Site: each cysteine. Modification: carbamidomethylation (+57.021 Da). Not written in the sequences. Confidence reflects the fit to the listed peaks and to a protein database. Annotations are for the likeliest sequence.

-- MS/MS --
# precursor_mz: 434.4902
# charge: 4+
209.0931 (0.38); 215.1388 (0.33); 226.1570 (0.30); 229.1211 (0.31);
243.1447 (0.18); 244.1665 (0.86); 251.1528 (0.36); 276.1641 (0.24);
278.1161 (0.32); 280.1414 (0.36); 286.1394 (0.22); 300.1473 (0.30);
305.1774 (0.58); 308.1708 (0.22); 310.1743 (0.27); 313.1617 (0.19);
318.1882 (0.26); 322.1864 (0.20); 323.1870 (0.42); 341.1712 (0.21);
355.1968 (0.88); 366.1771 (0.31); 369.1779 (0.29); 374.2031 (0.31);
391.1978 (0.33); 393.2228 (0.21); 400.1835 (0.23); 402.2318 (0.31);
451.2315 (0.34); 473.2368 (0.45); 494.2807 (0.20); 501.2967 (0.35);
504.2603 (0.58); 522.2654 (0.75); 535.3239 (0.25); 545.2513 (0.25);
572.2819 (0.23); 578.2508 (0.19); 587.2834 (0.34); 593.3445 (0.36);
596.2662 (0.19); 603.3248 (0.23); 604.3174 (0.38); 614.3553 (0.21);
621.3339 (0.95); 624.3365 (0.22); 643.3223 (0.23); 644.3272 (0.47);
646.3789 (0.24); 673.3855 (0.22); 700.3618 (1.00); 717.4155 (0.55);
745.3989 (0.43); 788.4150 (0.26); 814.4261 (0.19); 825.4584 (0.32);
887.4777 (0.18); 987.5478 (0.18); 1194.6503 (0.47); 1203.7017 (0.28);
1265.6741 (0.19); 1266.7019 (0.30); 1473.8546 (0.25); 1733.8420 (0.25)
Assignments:
| m/z | ion |
|---|---|
| 244.1665 | y2 |
| 501.2967 | y4 |
| 251.1528 | y4^2+ |
| 673.3855 | y6 |
| 788.4150 | y7 |
| 887.4777 | y8 |
| 1194.6503 | y11 |
| 1265.6741 | y12 |
| 355.1968 | y3-H2O |
| 624.3365 | y12-H2O^2+ |
| 745.3989 | y14-H2O^2+ |
| 280.1414 | internal-AHA |
| 286.1394 | internal-VDA |
| 308.1708 | internal-HAV |
| 322.1864 | internal-LAH |
| 393.2228 | internal-LAHA |
Top hit: GAVELAHAVVDATKEPK [probable, 90%]
Modified residues: none | Backbone bonds with an ion: 7 of 16 | Protein: C-1-tetrahydrofolate synthase, mitochondrial (MIS1, P09440) | Location: 835-851 | Taxon: Saccharomyces cerevisiae | Precursor neutral mass: 1733.932 Da

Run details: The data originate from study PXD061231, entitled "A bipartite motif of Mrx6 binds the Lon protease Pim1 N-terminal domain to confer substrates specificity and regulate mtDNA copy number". Taxonomy: Saccharomyces cerevisiae. Digestion enzyme: trypsin. Mass spectrometer: impact II. These are deconvoluted peaks, so an ion of higher charge, the precursor included, can appear at its 1+ m/z.